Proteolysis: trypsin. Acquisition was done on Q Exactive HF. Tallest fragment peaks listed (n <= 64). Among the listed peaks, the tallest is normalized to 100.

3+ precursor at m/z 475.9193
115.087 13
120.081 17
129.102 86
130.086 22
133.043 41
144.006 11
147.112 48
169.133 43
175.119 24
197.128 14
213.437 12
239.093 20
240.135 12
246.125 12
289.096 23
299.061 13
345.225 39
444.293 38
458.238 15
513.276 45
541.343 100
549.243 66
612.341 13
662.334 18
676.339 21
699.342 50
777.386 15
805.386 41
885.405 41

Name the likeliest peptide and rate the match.
RLENADADPVVAR [0.99]

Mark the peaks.
y1 at 175.119, y3 at 345.225, y4 at 444.293, b4 at 513.276, y5 at 541.343, b6 at 699.342, b8 at 885.405

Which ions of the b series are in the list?
b4, b6 and b8.

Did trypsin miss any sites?
Missed cleavage count: 1; located after R1.

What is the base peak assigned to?
m/z: 541.343 | Ion: y5 | Description: the last 5 residues (PVVAR), charge 1+